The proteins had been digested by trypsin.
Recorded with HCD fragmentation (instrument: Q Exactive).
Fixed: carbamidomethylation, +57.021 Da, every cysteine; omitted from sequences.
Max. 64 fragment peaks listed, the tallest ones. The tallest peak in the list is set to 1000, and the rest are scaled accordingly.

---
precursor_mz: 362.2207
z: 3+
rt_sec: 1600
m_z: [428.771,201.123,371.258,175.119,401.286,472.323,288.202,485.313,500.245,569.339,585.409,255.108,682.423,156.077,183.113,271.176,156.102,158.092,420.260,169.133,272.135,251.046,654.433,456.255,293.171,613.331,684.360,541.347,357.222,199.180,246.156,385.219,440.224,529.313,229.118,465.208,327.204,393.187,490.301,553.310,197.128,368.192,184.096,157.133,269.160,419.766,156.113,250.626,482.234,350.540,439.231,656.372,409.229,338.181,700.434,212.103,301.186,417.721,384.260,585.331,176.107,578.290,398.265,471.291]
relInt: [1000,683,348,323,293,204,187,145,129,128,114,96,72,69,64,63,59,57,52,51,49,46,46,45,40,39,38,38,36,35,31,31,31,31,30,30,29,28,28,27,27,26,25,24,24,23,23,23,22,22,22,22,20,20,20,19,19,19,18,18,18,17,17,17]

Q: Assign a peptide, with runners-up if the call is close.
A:
  DLDRLALIR (very high, 99%)

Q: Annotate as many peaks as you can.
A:
mz,ion
428.771,y(7)²⁺
201.123,a(2)
371.258,y(6)²⁺
175.119,y(1)
401.286,y(3)
472.323,y(4)
288.202,y(2)
485.313,y(8)²⁺
500.245,b(4)
585.409,y(5)
271.176,y(2)-NH3
158.092,y(1)-NH3
420.260,y(7)-NH3²⁺
272.135,int(DR)
456.255,int(DRLA)
613.331,b(5)
684.360,b(6)
385.219,int(LDR)
229.118,b(2)
419.766,y(7)-H2O²⁺
250.626,b(4)²⁺
482.234,b(4)-H2O
656.372,a(6)
384.260,y(3)-NH3
585.331,a(5)

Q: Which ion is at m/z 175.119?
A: At m/z 175.119 the ion is y(1), which denotes the last residue (R), charge 1+.

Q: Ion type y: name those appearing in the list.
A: y1, y2, y3, y4, y5, y6, y7 and y8.

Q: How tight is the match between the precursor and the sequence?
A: Calculated m/z: 362.2206; error: +0.2 ppm.